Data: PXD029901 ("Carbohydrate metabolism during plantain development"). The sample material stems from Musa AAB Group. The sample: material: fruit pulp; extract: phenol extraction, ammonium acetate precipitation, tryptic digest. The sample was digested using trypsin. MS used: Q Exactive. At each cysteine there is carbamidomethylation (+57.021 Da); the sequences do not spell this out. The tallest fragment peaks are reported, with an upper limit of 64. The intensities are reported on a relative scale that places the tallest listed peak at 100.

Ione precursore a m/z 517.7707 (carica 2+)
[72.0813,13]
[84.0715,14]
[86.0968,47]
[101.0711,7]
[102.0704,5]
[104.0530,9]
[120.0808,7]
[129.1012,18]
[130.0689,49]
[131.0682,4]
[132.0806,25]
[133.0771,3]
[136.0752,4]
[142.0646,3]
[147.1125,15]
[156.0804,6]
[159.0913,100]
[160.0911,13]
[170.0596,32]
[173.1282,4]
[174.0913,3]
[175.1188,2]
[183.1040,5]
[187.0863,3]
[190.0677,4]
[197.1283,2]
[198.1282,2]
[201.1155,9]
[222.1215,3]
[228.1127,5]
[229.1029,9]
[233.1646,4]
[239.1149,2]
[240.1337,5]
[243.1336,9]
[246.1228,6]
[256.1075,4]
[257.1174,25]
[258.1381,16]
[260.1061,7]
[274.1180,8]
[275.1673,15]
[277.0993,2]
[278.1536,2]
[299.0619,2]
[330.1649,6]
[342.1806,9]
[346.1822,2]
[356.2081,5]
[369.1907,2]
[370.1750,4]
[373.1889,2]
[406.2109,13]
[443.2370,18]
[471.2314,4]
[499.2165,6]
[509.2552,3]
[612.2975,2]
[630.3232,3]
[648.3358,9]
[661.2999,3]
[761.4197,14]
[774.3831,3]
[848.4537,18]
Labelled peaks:
L/I immonium	86.0968
Q immonium	101.0711
M immonium	104.0530
y1-H2O	129.1012
y1	147.1125
W immonium	159.0913
internal LE	243.1336
a2	246.1228
b2-H2O	256.1075
internal MQ	260.1061
b2	274.1180
y2	275.1673
internal SLE	330.1649
b3-H2O	369.1907
internal LMQ	373.1889
y3	406.2109
precursor-NH3^2+	509.2552
y5-H2O	630.3232
y5	648.3358
y6	761.4197
y7	848.4537
Sequence: WSLELMQK (near certain)
Modifications: none
Chemical formula: C47H75N11O13S
Calculated monoisotopic mass: 1033.5267 Da
Precursor mass error: +0.2 ppm
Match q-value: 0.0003